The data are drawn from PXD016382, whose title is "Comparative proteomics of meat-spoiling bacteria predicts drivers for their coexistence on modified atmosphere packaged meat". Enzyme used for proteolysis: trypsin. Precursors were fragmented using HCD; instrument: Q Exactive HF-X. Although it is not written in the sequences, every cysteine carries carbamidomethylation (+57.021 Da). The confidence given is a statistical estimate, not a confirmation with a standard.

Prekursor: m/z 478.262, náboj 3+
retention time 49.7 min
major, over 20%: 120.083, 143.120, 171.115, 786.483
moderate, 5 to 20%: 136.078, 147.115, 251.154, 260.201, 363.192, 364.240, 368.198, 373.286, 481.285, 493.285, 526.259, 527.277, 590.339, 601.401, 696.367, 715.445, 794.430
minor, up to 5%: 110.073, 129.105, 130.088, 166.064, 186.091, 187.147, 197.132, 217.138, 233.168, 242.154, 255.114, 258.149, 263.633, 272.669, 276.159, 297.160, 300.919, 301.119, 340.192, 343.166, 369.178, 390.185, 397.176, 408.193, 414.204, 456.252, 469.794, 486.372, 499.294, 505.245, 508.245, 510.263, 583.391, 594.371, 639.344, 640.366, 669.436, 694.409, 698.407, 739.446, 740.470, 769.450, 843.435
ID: IHIEPFGIYSEK, probability 0.99
Calculated monoisotopic mass: 1431.7398 Da; Intensity explained: 32%; Cleavages seen: 10 of 11; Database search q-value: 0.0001; Protein match: Lipoprotein (metQ, A0A1D2LEG8); Residues: 107-118; Species: Brochothrix thermosphacta; Precursor neutral mass: 1431.764 Da; Order not shown by the fragments: I1-H2
Fragment ions: 110.073 imm. H, 120.083 imm. F, 129.105 y1-H2O, 130.088 y1-NH3, 136.078 imm. Y, 147.115 y1, 251.154 b2, 258.149 y2-H2O, 263.633 y4^2, 276.159 y2, 340.192 int. IEP, 363.192 y3, 364.240 b3, 493.285 b4, 508.245 y4-H2O, 526.259 y4, 590.339 b5, 639.344 y5, 696.367 y6, 794.430 b7, 843.435 y7